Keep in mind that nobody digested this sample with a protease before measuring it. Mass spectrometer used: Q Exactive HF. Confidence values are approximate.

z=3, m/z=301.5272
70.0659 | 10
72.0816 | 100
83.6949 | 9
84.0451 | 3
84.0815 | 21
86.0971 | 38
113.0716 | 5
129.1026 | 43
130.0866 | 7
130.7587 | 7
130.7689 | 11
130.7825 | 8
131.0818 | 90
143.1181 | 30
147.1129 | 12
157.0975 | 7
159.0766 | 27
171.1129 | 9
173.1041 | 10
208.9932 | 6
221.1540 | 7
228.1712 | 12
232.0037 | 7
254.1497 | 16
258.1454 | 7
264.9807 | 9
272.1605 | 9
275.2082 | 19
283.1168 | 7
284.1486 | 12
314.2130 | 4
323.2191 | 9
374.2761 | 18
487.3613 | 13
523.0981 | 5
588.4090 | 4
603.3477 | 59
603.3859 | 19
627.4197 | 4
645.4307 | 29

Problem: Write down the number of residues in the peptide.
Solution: Number of residues: 9.

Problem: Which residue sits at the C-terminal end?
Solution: K = lysine.

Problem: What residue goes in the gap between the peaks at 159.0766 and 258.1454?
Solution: The gap equals 99.0688 and corresponds to valine (V), which has a residue mass of 99.0684.

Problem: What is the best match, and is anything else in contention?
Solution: SAVGTIVKK (confident)

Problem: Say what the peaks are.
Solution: 72.0816 -> imm(V), 84.0815 -> imm(K-NH3), 86.0971 -> imm(L/I), 129.1026 -> y1-H2O, 130.0866 -> y1-NH3, 131.0818 -> a2, 143.1181 -> AV-CO internal, 147.1129 -> y1, 157.0975 -> VG internal, 159.0766 -> b2, 171.1129 -> AV internal, 228.1712 -> VK internal, 254.1497 -> GTI-H2O internal, 258.1454 -> b3, 272.1605 -> GTI internal, 275.2082 -> y2, 314.2130 -> y6-H2O 2+, 323.2191 -> y6 2+, 374.2761 -> y3, 487.3613 -> y4, 588.4090 -> y5, 627.4197 -> y6-H2O, 645.4307 -> y6

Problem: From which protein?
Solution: SAP30-binding protein (SAP30BP, Q9UHR5), residues 297 to 305.

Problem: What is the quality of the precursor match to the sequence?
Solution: The mass error is +0.1 ppm, as the calculated m/z is 301.5272.

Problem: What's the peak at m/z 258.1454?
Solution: The ion b3 gives the peak at m/z 258.1454; it corresponds to the first 3 residues (SAV), charge 1+.

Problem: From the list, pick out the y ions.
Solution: y1, y2, y3, y4, y5 and y6.